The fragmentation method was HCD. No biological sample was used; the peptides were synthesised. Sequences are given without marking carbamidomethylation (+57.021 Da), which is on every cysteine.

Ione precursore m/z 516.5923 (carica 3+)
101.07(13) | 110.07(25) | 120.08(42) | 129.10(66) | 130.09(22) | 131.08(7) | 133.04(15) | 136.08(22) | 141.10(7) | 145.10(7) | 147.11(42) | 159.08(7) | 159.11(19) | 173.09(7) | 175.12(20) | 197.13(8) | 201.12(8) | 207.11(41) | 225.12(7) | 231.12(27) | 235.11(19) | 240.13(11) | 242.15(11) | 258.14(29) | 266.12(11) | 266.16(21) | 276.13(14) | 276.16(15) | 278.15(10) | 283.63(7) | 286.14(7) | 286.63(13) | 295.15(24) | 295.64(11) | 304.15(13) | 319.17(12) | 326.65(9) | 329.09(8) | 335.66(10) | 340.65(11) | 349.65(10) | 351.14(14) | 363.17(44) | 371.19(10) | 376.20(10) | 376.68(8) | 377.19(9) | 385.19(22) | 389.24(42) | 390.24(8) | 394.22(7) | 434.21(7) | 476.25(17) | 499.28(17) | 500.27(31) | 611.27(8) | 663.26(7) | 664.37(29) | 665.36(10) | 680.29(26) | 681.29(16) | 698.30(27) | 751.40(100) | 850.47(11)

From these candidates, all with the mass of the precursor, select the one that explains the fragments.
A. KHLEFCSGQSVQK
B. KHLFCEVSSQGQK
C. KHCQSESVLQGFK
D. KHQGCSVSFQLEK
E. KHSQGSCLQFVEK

KHQGCSVSFQLEK, option D.

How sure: 99%
Identified fragments: Q immonium = 101.07 | H immonium = 110.07 | F immonium = 120.08 | y1-H2O = 129.10 | y1-NH3 = 130.09 | C(cam) immonium = 133.04 | y1 = 147.11 | int SF-CO = 207.11 | int SF = 235.11 | int QL = 242.15 | y2-H2O = 258.14 | int HQ = 266.12 | b2 = 266.16 | int FQ = 276.13 | y2 = 276.16 | b6-H2O++ = 340.65 | b6++ = 349.65 | int SFQ = 363.17 | int QLE = 371.19 | y6++ = 376.20 | b3-NH3 = 377.19 | y3 = 389.24 | b3 = 394.22 | b4-NH3 = 434.21 | int SFQL = 476.25 | y4-H2O = 499.28 | y4-NH3 = 500.27 | b5 = 611.27 | y5 = 664.37 | b6-H2O = 680.29 | b6 = 698.30 | y6 = 751.40 | y7 = 850.47